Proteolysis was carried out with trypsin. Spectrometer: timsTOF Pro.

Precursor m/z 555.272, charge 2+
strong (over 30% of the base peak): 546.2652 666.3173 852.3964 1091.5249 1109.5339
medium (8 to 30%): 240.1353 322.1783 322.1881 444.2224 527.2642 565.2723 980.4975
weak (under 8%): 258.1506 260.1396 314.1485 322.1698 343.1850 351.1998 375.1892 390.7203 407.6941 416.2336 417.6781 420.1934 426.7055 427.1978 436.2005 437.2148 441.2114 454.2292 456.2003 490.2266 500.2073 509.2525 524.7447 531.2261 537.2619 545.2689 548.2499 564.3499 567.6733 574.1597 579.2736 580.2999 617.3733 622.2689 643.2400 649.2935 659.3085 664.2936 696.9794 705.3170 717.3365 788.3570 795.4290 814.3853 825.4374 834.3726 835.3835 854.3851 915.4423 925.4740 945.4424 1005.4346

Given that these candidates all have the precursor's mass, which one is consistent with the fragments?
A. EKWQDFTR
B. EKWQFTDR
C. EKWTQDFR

C, EKWTQDFR. For the b and y ions, the match counts are 6 for A, 5 for B and 10 for C.

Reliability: 99%
Annotation: b(2)-H2O+ 240.1353, y(2)+ 322.1881, a(3)+ 416.2336, y(3)-NH3+ 420.1934, y(6)++ 426.7055, b(3)-NH3+ 427.1978, y(3)+ 437.2148, b(3)+ 444.2224, b(4)-H2O+ 527.2642, b(4)+ 545.2689, prec-H2O++ 546.2652, y(4)-NH3+ 548.2499, y(4)+ 565.2723, y(5)-NH3+ 649.2935, y(5)+ 666.3173, b(6)+ 788.3570, y(6)-NH3+ 835.3835, y(6)+ 852.3964, y(7)+ 980.4975, prec+ 1109.5339